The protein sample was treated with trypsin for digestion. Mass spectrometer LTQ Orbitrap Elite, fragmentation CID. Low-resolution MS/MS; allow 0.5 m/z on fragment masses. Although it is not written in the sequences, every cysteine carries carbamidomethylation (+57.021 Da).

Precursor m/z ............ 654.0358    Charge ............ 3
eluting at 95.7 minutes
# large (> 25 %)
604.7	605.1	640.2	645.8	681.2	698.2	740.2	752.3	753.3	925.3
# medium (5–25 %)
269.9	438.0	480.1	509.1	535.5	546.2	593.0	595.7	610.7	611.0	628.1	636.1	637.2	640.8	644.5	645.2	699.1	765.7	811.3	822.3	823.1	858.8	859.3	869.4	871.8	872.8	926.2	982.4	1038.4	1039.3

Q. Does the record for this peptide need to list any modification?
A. No, none.

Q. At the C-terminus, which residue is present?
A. Residue: lysine (K).

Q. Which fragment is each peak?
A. 740.2 (y6); 869.4 (y7); 982.4 (y8); 605.1 (y10++); 640.2 (y11++); 858.8 (y15++); 681.2 (b6); 752.3 (b7); 546.2 (b10++); 610.7 (b11++); 765.7 (b13++); 822.3 (b14++); 871.8 (b15++); 595.7 (y10-H2O++); 753.3 (b7 M+1)

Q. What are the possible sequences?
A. GWKPIVAPEIEFYLVAK
P(correct): 99%
Could also be: -

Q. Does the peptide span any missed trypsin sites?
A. Zero missed sites.

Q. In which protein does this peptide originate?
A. Glutamine synthetase (A4A59_20265, A0A154IJH6, Rhizobium leguminosarum), residues 159 to 175 (other genes whose proteins hold it: 12).

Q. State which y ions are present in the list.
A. y6, y7, y8, y10, y11 and y15.

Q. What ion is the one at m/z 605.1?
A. m/z 605.1 is due to y10++, that is, the last 10 residues (PEIEFYLVAK), charge 2+.